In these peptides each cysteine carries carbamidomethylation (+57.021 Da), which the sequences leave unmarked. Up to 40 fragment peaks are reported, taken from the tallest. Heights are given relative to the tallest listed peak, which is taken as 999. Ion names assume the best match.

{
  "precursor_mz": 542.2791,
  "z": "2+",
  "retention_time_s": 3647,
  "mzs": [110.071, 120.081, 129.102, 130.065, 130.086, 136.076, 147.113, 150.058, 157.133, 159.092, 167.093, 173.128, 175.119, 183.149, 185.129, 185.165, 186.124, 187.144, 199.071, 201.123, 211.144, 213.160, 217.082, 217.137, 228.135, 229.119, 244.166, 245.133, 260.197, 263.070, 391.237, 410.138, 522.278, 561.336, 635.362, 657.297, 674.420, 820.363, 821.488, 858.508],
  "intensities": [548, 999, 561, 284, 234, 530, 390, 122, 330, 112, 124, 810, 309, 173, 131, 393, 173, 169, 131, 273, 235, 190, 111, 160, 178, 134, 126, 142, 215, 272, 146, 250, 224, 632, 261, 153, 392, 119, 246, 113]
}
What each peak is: {"175.119": "y1+", "561.336": "y5+", "674.420": "y6+", "821.488": "y7+", "263.070": "b2+", "410.138": "b3+", "199.071": "b2-CH4SO+", "120.081": "immonium F"}
Possible sequences: {"M[+15.9949]DFISVISR": "99%"}
Formula: C47H78N12O15S
Theoretical neutral mass: 1082.5430 Da
Explained intensity: 29%
From protein: S1 RNA-binding domain-containing protein (GQ588_12010, A0A857DJ43)
Species: Dehalobacter restrictus

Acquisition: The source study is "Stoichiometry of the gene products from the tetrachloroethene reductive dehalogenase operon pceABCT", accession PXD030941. Sample origin: Dehalobacter restrictus. Protease for the digest: trypsin. Instrument: Orbitrap Exploris 480, HCD.